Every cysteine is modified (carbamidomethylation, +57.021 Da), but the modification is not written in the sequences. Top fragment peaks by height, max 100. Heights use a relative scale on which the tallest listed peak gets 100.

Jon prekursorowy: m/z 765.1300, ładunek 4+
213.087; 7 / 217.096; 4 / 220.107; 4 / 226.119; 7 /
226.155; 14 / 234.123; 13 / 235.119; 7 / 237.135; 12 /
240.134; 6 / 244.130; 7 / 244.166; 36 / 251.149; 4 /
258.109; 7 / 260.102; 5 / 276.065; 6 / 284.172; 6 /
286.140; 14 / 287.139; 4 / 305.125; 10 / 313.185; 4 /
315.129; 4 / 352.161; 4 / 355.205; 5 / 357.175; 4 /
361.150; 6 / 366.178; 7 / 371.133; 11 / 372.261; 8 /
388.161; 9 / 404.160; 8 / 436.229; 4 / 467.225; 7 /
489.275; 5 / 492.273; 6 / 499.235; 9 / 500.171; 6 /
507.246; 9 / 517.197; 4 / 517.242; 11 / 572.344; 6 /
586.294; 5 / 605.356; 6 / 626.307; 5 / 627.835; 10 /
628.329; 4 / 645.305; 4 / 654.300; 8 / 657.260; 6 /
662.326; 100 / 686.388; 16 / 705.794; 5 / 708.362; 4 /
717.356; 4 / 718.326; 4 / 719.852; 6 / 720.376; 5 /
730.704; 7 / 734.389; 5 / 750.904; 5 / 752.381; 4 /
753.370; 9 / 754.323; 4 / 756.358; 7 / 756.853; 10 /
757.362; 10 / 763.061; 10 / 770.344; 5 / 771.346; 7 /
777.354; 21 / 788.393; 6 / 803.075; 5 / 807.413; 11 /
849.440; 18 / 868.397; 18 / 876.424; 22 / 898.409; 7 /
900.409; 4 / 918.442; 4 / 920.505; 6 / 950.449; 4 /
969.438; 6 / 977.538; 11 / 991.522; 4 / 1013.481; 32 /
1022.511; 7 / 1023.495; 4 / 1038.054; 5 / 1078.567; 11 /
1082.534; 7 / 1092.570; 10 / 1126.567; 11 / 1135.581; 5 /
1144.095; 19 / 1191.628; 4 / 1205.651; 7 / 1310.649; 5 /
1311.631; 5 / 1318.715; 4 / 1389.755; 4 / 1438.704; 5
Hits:
* [Carbamyl]-NFTEVHPDYGSHIQALLDKYNAEKPK - very high, 99%
Molecular formula: C137H205N37O43 | Theoretical neutral mass: 3056.4992 Da | Explained intensity: 32% | Protein match: Catalase (CAT, P04040) | Precursor neutral mass: 3056.491 Da | Order taken from the database: N1-F2, T3-H6, Y9-Q14, A22-E23, P25-K26
Matched peaks: 226.155 = y2-H2O, 244.166 = y2, 305.125 = b2, 313.185 = IQA internal, 315.129 = NAE internal, 366.178 = EVH internal, 372.261 = y3, 388.161 = b3-H2O, 467.225 = TEVH internal, 489.275 = y8++, 517.197 = b4-H2O, 572.344 = y5, 657.260 = PDYGSH internal, 686.388 = y6, 705.794 = b12-NH3++, 730.704 = y19+++, 750.904 = y13-NH3++, 754.323 = b6-NH3, 763.061 = y20+++, 771.346 = b6, 849.440 = y7, 868.397 = b7, 977.538 = y8, 1038.054 = y18++, 1092.570 = y9, 1135.581 = y20-NH3++, 1144.095 = y20++, 1205.651 = y10, 1318.715 = y11, 1389.755 = y12

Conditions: The material is from Homo sapiens. The sample: material: lung tissue; clinical group: adjacent non-tumor lung; method: label-free LC-MS/MS, Q Exactive, basic reversed-phase fractionation; fraction: bRPLC fraction 12. For digestion, trypsin was used. Fragmentation type: HCD.